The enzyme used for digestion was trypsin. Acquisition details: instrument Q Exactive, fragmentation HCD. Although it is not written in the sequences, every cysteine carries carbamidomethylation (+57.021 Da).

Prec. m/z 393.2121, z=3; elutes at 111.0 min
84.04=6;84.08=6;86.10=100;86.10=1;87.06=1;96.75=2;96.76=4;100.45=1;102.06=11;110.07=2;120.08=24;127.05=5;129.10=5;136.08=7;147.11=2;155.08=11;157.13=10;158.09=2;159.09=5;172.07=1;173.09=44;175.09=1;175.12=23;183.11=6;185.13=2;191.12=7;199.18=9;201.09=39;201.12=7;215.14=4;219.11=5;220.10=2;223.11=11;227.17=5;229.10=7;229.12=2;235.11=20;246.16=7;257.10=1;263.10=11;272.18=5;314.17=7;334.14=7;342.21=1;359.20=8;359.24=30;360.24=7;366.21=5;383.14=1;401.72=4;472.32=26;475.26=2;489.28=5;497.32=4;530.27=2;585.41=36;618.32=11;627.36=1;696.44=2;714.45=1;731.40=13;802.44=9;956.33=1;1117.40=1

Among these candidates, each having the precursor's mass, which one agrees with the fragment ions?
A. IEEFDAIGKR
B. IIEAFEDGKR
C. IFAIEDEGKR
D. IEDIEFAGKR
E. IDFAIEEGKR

E, which is IDFAIEEGKR. b and y ions matched to peaks: 2 for A, 4 for B, 3 for C, 2 for D and 10 for E.

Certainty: 99%
Matched peaks:
84.04 → immonium E-H2O
84.08 → immonium K-NH3
86.10 → immonium L/I
102.06 → immonium E
120.08 → immonium F
158.09 → y1-NH3
175.12 → y1
201.12 → a2
229.12 → b2
334.14 → internal-DFA
360.24 → y3
366.21 → y6++
401.72 → y7++
475.26 → y8++
489.28 → y4
618.32 → y5
731.40 → y6
802.44 → y7
Probable second peptide in the scan: AELILAR [z=2] - b2 201.09, y2 246.16, b3 314.17, y3 359.24, y4 472.32, y5 585.41, y6 714.45